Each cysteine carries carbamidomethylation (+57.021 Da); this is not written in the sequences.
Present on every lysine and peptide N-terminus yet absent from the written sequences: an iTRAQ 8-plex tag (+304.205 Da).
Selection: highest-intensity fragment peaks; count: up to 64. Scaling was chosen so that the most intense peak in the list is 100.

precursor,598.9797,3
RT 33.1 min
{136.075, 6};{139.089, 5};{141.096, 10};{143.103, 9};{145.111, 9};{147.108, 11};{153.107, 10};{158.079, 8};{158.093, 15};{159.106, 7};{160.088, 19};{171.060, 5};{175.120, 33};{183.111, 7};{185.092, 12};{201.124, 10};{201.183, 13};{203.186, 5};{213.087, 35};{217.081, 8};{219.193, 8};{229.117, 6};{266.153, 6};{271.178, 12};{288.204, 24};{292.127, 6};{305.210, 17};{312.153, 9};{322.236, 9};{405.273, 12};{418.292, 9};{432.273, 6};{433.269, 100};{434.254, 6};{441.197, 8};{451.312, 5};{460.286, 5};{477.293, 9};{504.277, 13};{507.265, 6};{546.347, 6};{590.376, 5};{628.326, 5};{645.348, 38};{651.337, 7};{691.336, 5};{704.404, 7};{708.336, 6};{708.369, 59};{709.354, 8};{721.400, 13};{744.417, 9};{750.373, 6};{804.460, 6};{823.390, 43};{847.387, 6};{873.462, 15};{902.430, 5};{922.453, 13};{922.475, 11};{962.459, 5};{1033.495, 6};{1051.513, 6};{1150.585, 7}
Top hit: QPDVEVDGFSELR
Certainty: 0.90
Modifications: only the fixed ones; Calculated monoisotopic mass: 1793.9102 Da; Mass error: +3.9 ppm; Matched intensity: 66%; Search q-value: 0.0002; Protein: Poly [ADP-ribose] polymerase (Parp1, Q921K2); Measured neutral mass: 1793.917 Da
Interpreted peaks: 433.269 (b1), 708.369 (y6), 823.390 (y7), 645.348 (b3), 213.087 (int. PD), 175.120 (y1), 288.204 (y2), 305.210 (tag ion), 873.462 (b5), 158.093 (y1-NH3), 504.277 (y4), 922.453 (y8), 271.178 (y2-NH3), 405.273 (a1), 185.092 (int. PD-CO), 201.124 (int. VE-CO), 312.153 (int. PDV), 744.417 (b4), 441.197 (int. PDVE), 217.081 (int. SE), 651.337 (y5), 1150.585 (y10), 1033.495 (y9-H2O), 1051.513 (y9), 292.127 (int. GFS), 229.117 (int. VE), 691.336 (y6-NH3), 628.326 (b3-NH3)

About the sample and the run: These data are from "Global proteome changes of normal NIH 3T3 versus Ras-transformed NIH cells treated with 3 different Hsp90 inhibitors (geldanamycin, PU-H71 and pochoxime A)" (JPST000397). The sample was sourced from Mus musculus. The sample: material: cultured fibroblast cells; time: 24 h treatment; medium: DMEM with 10% fetal bovine serum; mixed in run: normal NIH-3T3 and Ras-transformed NIH-3T3 cells treated with vehicle (DMSO), geldanamycin, PU-H71 or pochoxime A. For digestion, trypsin was used. Instrument = TripleTOF 5600.